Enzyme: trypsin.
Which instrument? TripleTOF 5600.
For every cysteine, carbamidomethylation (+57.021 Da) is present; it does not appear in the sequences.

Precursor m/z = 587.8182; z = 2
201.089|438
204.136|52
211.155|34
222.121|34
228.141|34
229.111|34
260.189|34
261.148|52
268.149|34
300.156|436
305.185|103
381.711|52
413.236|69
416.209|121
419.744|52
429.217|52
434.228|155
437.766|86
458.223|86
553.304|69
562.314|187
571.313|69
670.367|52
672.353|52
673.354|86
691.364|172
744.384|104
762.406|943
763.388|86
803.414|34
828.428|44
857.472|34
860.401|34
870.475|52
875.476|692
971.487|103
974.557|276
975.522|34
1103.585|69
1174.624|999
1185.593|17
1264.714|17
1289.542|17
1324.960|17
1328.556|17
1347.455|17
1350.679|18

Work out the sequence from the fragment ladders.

The precursor, m/z 587.8182 with charge state 2+, has neutral mass 1173.622 Da.

y-ion series, C-terminus onward, starting at 19.018 (water plus a proton):
y2 204.136: +185.118 = a mass that would fit G + K
y3 305.185: +101.049 = T
y4 434.228: +129.043 = E
y5 562.314: +128.086 = K
y6 691.364: +129.050 = E
y7 762.406: +71.042 = A
y8 875.476: +113.070 = L/I
y9 974.557: +99.081 = V
y10 1103.585: +129.028 = E
Whole peptide (MH+) minus the last y ion: 71.04 = A

The b ions, taken from the N-terminus, build up from a proton (1.007):
b2 201.089: +200.082 = a mass that would fit A + E
b3 300.156: +99.067 = V
b4 413.236: +113.080 = L/I
b ion 971.487: +558.251 = residues left unassigned
Difference between MH+ less water and the last b ion: 185.13 = a mass that would fit G + K

What the steps support is AEVLAEKET{185.118}; they leave the rest open. I and L are not distinguished.

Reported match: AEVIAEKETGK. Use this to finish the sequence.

185.118 = GK (calculated 185.116)
Its calculated mass is 1173.624 Da, and the precursor gives 1173.622.

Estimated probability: 99%
Fragment matches: {"b2": 201.089, "y2": 204.136, "b3": 300.156, "y3": 305.185, "b4": 413.236, "y4-18": 416.209, "y4": 434.228, "internal AEKE": 458.223, "y5": 562.314, "y6-18": 673.354, "y6": 691.364, "y7-18": 744.384, "y7": 762.406, "y8-18": 857.472, "y8": 875.476, "b9": 971.487, "y9": 974.557, "y10": 1103.585}